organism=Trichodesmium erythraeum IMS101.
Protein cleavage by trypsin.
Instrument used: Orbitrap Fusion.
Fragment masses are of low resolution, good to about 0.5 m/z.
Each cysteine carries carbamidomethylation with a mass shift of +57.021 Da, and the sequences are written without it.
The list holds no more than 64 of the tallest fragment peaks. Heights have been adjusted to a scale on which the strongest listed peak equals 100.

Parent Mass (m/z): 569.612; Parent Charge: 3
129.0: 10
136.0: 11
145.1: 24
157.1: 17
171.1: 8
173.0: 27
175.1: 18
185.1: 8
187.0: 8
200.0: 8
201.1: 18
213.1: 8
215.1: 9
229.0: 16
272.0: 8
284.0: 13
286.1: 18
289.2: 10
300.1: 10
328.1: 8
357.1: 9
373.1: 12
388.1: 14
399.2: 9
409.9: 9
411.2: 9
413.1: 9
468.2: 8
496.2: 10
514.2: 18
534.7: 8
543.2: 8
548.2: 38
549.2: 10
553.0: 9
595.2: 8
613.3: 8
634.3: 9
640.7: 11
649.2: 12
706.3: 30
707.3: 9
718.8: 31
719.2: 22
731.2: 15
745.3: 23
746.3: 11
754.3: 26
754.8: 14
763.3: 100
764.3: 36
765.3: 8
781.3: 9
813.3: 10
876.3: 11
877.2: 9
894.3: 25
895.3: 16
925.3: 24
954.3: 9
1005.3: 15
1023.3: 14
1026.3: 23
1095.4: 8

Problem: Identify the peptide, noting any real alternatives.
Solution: TAIVEVAEMGGTCVNR
Match confidence: almost certain, 99%
Other candidates: n/a

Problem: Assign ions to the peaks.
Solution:
ion	m/z
a2 or y2(2+)	145.1
y1-H2O	157.1
b2	173.0
y1	175.1
y2-NH3	272.0
b3	286.1
y2	289.2
y3	388.1
b5-H2O	496.2
b5	514.2
y4	548.2
y4 M+1	549.2
b6	613.3
y5	649.2
y6	706.3
y6 M+1	707.3
y7-H2O	745.3
y7	763.3
y7 M+1	764.3
b8	813.3
y8-H2O	876.3
y8	894.3
y8 M+1	895.3
y9	1023.3

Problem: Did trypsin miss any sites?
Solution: It has none.